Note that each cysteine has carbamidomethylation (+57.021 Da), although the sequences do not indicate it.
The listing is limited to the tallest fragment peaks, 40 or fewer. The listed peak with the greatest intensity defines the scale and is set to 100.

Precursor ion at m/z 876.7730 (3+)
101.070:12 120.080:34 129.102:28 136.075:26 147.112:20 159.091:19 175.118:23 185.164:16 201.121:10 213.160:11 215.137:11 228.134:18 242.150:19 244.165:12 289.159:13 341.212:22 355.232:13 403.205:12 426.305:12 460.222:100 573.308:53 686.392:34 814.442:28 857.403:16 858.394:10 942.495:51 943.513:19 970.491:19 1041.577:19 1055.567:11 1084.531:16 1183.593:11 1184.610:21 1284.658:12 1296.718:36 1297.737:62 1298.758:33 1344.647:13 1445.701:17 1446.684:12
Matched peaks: 175.12: y(1) | 289.16: y(2) | 403.21: y(3) | 460.22: y(4) | 573.31: y(5) | 686.39: y(6) | 814.44: y(7) | 942.50: y(8) | 1041.58: y(9) | 1184.61: y(10) | 1344.65: y(11) | 1445.70: y(12) | 857.40: b(8) | 970.49: b(9) | 1084.53: b(10) | 1183.59: b(11) | 1284.66: b(12) | 201.12: internal-VT | 215.14: internal-TL | 228.13: internal-IN | 242.15: internal-QL | 355.23: internal-QLL | 101.07: imm. Q
Hits:
1. GRDTLGQEINVTCE(me)VQQLLGNNR (prob. 90%)
Molecular formula: C107H182N36O39S
Calculated mass: 2627.3086 Da
Precursor error: -4.3 ppm
Matched intensity: 58%
Protein's organism: Arabidopsis thaliana
Observed mass: 2627.297 Da

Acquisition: Taxonomy: Arabidopsis thaliana. Enzyme used for proteolysis: trypsin. Note that the instrument was Q Exactive Plus.